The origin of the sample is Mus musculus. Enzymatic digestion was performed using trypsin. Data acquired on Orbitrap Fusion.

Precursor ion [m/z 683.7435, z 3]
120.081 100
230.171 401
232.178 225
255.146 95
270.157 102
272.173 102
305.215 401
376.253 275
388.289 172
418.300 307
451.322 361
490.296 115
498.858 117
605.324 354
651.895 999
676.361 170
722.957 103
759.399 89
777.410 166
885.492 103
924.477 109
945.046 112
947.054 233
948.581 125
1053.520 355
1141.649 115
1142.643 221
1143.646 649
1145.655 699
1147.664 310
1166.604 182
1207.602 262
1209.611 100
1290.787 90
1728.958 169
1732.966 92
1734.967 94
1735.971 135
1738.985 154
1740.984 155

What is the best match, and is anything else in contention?
- [TMTpro]-ANDATFEIK[TMTpro]K[TMTpro] (99%)

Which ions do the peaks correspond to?
mz,ion
120.081,F immonium
305.215,whole tag
376.253,b1
451.322,y1
490.296,b2
498.858,y3^2
605.324,b3
676.361,b4
722.957,y7^2
759.399,b5-H2O
777.410,b5
924.477,b6
1053.520,b7
1166.604,b8

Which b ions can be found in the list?
b1, b2, b3, b4, b5, b6, b7 and b8.

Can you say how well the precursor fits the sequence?
The mass error is -0.1 ppm, as the calculated m/z is 683.7435.

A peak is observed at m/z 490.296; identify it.
The peak at m/z 490.296 belongs to b2, i.e. the first 2 residues (AN), charge 1+.